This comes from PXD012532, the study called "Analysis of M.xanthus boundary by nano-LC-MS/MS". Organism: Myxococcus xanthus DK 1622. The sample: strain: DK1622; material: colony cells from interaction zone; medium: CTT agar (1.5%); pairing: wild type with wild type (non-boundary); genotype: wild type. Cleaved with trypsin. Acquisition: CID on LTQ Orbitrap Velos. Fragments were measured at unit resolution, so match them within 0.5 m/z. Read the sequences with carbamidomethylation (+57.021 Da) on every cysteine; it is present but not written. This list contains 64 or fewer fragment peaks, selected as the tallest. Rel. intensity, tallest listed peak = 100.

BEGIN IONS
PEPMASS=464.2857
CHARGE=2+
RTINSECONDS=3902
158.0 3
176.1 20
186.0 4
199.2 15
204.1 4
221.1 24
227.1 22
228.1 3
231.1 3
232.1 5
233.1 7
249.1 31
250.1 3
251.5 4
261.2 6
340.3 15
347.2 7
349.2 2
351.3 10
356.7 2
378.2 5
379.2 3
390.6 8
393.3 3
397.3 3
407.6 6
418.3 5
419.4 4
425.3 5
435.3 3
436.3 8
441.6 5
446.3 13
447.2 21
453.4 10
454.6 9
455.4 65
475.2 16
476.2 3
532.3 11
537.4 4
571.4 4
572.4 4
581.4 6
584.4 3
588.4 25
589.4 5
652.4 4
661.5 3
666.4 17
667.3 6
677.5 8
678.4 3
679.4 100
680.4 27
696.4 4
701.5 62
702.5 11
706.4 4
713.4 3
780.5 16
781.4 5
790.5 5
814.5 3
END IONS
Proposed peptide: LLLLQDGR
Certainty: 0.99
Mods: none
Mass error: +2.1 ppm
Intensity explained: 58%
Bond coverage: 6 of 7
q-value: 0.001
From protein: TonB dependent receptor (MXAN_4559, Q1D3P6)
Position in protein: 352-359
Neutral mass: 926.557 Da
Residues whose order the peaks leave open: G7-R8
Labelled peaks:
- 679.4: b6-NH3
- 455.4: parent-H2O++
- 701.5: y6
- 680.4: b6-NH3 M+1
- 588.4: y5
- 227.1: b2
- 475.2: y4
- 199.2: a2
- 340.3: b3
- 702.5: y6 M+1
- 351.3: y6++
- 453.4: b4
- 347.2: y3
- 581.4: b5
- 425.3: a4
- 232.1: y2
- 589.4: y5 M+1
- 696.4: b6
- 571.4: y5-NH3
- 435.3: b4-H2O
- 476.2: y4 M+1
- 814.5: y7